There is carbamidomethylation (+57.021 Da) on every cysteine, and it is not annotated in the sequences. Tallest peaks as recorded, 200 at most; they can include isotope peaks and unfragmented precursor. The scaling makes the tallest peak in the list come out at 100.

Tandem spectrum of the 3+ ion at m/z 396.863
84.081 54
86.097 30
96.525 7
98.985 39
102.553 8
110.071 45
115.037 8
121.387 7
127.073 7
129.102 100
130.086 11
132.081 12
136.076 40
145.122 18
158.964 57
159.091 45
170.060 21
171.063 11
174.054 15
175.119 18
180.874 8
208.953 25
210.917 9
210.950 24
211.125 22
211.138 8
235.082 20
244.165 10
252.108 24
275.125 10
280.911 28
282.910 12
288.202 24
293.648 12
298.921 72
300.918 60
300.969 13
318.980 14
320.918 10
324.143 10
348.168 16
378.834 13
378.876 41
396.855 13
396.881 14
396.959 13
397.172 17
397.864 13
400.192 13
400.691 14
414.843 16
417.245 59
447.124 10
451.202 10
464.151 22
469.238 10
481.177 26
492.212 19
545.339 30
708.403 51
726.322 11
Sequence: NHGGDYKEIR
Estimated confidence: confident
Elemental formula: C50H77N17O17
Share of listed intensity explained: 32%
Protein match: Putative adhesin (NCAV_1344, A0A2K5AS86)
Position in protein: 970-979
Organism: Candidatus Nitrosocaldus
Peaks accounted for:
84.081: Imm-K-NH3
86.097: Imm-L/I
110.071: Imm-H
136.076: Imm-Y
175.119: y1
235.082: b2-NH3
252.108: b2
288.202: y2
417.245: y3
464.151: b5-NH3
469.238: y8²⁺
481.177: b5
545.339: y4
708.403: y5

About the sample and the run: Origin (species): Candidatus Nitrosocaldus cavascurensis. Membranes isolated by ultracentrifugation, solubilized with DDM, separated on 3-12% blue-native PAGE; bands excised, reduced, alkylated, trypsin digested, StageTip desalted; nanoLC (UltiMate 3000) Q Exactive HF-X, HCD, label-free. Digestion enzyme: trypsin. The software merged each recognised isotope cluster into one peak at charge 1.